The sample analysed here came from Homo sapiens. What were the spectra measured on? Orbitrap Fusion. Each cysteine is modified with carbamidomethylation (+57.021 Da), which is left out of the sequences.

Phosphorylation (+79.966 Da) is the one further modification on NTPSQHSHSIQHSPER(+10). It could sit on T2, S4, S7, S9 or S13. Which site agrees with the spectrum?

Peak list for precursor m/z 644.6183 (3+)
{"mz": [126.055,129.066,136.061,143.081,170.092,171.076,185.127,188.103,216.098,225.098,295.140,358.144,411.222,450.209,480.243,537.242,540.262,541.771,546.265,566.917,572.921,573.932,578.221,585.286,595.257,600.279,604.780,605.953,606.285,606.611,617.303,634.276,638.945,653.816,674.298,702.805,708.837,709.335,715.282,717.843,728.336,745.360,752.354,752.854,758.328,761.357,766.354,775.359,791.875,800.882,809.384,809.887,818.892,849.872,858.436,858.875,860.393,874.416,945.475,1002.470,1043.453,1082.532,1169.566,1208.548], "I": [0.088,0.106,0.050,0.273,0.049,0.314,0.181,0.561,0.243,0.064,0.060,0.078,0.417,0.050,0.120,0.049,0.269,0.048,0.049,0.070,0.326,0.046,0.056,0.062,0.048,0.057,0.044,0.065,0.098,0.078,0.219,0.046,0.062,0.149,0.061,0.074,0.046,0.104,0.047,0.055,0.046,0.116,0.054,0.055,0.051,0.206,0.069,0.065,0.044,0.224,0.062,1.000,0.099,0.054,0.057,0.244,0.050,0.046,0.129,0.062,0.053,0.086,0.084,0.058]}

The site is S13: NTPSQHSHSIQHS(ph)PER(+10). The fragment evidence, y5²⁺ at 358.144, y4 at 578.221 and y5 at 715.282, agrees with S13 but not with S9. The ion evidence from y5²⁺ at 358.144, y4 at 578.221 and y8 at 1043.453 matches a modified S13 and not a modification on S7. Judged by y5²⁺ at 358.144, y4 at 578.221 and y11²⁺ at 702.805, the fit is to S13 and not to S4.

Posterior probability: 99%
Peak labels: 185.13 -> y1, 188.10 -> a2, 216.10 -> b2, 225.10 -> HS internal, 295.14 -> b3-H2O, 358.14 -> y5²⁺, 411.22 -> y3, 450.21 -> PSQH internal, 480.24 -> y4-H3PO4, 537.24 -> PSQHS internal, 541.77 -> y9-H3PO4²⁺, 572.92 -> y14³⁺, 578.22 -> y4, 585.29 -> y10-H3PO4²⁺, 600.28 -> b11-H2O²⁺, 606.61 -> y15³⁺, 617.30 -> y5-H3PO4, 634.28 -> y10²⁺, 638.95 -> precursor-NH3³⁺, 653.82 -> y11-H3PO4²⁺, 674.30 -> PSQHSH internal, 702.81 -> y11²⁺, 715.28 -> y5, 717.84 -> y12-H3PO4²⁺, 745.36 -> y6-H3PO4, 758.33 -> y12-NH3²⁺, 761.36 -> y13-H3PO4²⁺, 809.89 -> y14-H3PO4²⁺, 849.87 -> y14-H2O²⁺, 858.88 -> y14²⁺, 945.48 -> y8-H3PO4, 1043.45 -> y8, 1082.53 -> y9-H3PO4, 1169.57 -> y10-H3PO4